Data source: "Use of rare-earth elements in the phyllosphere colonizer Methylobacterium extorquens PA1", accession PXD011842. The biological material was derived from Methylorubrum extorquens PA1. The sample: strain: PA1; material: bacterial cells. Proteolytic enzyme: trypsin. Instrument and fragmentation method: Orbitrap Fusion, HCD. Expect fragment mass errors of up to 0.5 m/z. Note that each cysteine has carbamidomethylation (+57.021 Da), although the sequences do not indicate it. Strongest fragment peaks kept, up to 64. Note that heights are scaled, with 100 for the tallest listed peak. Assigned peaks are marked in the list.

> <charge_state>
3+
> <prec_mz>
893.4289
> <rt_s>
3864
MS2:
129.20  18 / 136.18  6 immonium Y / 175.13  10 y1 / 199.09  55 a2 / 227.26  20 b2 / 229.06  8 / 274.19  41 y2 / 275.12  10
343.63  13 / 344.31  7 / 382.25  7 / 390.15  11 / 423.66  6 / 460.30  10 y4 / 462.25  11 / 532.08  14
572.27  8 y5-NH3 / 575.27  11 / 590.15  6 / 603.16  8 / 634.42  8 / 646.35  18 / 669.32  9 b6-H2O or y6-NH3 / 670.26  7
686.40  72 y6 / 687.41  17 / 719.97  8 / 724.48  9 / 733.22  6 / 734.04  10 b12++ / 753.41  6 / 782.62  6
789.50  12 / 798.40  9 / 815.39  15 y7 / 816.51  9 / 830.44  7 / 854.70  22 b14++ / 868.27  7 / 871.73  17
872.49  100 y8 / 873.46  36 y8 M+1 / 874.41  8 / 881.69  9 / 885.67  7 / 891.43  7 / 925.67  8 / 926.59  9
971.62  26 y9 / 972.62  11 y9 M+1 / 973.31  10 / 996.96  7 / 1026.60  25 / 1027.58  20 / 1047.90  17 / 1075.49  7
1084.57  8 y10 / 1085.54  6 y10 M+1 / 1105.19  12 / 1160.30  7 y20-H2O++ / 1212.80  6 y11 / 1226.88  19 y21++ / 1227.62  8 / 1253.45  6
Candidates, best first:
- LLDEDTEEEKTYQLVGEPEADVR: firm
PTMs: none
Monoisotopic mass: 2677.2607 Da
Mass error: +1.6 ppm
Intensity explained: 53%
Bonds covered: 10 of 22
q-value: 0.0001
Protein match: Transcription elongation factor GreA (greA, A0A1S1P4F8)
Residues: 95-117
Protein's organism: Methylorubrum extorquens
Observed mass: 2677.265 Da
Order not shown by the fragments: D3-Y12, P18-E19, A20-D21